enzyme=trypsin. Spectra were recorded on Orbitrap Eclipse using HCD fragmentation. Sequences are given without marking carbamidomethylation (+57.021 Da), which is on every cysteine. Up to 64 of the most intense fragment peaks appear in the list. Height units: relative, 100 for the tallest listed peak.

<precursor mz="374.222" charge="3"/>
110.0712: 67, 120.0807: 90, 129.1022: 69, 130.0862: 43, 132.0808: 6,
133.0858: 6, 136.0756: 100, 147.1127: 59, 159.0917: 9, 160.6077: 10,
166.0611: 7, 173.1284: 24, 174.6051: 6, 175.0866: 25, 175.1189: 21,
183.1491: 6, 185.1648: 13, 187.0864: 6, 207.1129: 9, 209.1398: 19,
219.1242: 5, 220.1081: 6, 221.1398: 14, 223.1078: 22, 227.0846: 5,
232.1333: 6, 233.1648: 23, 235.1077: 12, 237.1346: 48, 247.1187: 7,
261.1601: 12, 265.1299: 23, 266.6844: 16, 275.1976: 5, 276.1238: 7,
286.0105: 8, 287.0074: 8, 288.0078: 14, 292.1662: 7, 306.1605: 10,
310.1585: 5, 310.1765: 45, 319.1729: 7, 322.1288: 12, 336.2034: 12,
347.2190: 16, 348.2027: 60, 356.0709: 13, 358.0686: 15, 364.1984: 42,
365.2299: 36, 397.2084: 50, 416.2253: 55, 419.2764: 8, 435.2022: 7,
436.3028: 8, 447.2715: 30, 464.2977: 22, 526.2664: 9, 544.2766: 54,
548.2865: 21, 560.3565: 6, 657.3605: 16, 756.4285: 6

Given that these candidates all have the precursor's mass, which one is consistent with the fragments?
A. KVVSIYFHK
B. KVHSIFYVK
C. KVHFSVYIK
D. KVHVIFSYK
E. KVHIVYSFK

The answer is KVHVIFSYK, option D. Number of matched b and y ions: 1 for A, 3 for B, 3 for C, 8 for D and 4 for E.

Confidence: very high, 99%
Fragment ions:
147.1127 → y1
310.1765 → y2
397.2084 → y3
544.2766 → y4
657.3605 → y5
756.4285 → y6
365.2299 → b3
464.2977 → b4
129.1022 → y1-H2O
130.0862 → y1-NH3
292.1662 → y2-H2O
526.2664 → y4-H2O
347.2190 → b3-H2O
348.2027 → b3-NH3
174.6051 → b3-NH3^2+
447.2715 → b4-NH3
560.3565 → b5-NH3
436.3028 → a4
207.1129 → int(FS-CO)
209.1398 → int(VH-CO)
233.1648 → int(IF-CO)
235.1077 → int(FS)
237.1346 → int(VH)
261.1601 → int(IF)
336.2034 → int(VHV)
110.0712 → imm(H)
120.0807 → imm(F)
136.0756 → imm(Y)